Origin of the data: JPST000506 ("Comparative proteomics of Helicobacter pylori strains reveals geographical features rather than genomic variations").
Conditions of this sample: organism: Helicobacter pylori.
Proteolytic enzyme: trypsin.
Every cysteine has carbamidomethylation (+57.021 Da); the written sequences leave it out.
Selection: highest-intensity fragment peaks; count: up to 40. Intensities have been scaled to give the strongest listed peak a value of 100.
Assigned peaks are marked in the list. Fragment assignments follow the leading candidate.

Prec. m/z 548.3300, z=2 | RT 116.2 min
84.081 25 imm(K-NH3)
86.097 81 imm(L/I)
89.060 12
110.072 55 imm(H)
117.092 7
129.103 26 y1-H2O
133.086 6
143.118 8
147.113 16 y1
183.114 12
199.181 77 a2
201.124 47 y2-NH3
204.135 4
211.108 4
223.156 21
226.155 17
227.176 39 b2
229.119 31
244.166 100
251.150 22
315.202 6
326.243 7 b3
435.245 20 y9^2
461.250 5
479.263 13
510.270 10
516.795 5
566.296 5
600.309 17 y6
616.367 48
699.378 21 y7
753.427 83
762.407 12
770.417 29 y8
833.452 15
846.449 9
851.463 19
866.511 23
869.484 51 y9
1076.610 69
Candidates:
1. LIVAVAHSSAK, 0.99
Chemical formula: C49H86N14O14
Precursor error: +0.6 ppm
Backbone bonds with an ion: 5 of 10
From protein: Phosphopantetheine adenylyltransferase (coaD, O26010)
Organism: Helicobacter pylori
Stretches of unproven order: A6-A10
Probably mixed in: EVIHSTLAPK (2+, m/z 547.81): 229.12 [b2], 244.17 [y2], 315.20 [y3], 479.26 [b4], 566.30 [b5], 616.37 [y6], 753.43 [y7], 851.46 [b8], 866.51 [y8]